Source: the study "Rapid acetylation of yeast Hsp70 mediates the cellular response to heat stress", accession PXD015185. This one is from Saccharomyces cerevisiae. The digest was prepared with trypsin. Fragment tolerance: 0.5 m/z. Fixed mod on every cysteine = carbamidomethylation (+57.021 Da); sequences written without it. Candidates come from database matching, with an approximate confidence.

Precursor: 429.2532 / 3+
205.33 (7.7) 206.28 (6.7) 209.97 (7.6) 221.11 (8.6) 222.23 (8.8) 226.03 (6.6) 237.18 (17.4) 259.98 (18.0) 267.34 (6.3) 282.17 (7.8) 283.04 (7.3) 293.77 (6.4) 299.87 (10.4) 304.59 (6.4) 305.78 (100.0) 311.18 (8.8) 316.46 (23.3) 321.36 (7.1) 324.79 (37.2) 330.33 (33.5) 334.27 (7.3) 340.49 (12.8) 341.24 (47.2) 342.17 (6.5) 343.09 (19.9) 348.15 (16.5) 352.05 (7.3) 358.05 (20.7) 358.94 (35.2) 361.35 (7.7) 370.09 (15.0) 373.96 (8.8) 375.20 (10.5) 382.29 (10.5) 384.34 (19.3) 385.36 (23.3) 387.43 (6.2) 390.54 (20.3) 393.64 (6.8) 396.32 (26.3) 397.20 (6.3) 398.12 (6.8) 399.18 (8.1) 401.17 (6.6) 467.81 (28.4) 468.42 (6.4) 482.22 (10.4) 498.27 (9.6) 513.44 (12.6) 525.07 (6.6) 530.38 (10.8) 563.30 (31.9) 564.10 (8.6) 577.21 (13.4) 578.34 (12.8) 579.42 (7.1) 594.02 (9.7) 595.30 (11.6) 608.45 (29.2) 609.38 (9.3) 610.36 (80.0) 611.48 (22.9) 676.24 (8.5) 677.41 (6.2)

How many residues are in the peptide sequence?
11 amino acid residues.

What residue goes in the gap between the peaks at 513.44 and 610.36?
The gap equals 96.92 and corresponds to proline (P), which has a residue mass of 97.05.

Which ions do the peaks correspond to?
y4 = 513.44, y5 +P = 610.36, y5++ = 305.78, y8++ +PNI = 467.81, y10++ +HD = 594.02, b2 +VH = 237.18, b5 +DPN = 563.30, b5++ = 282.17, b6 +I = 676.24, b7++ +P = 387.43, y3-H2O = 382.29, b3-H2O = 334.27, y5 isotope = 611.48

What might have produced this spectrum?
VHDPNIPLRPK (very high)

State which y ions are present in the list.
y4, y5, y8 and y10.

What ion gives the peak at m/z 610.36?
Identity of m/z 610.36: y5 - the last 5 residues (PLRPK), charge 1+.

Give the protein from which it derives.
E3 ubiquitin-protein ligase UBR1 (UBR1, P19812), residues 643 to 653.

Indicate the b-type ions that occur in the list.
b2, b5, b6 and b7.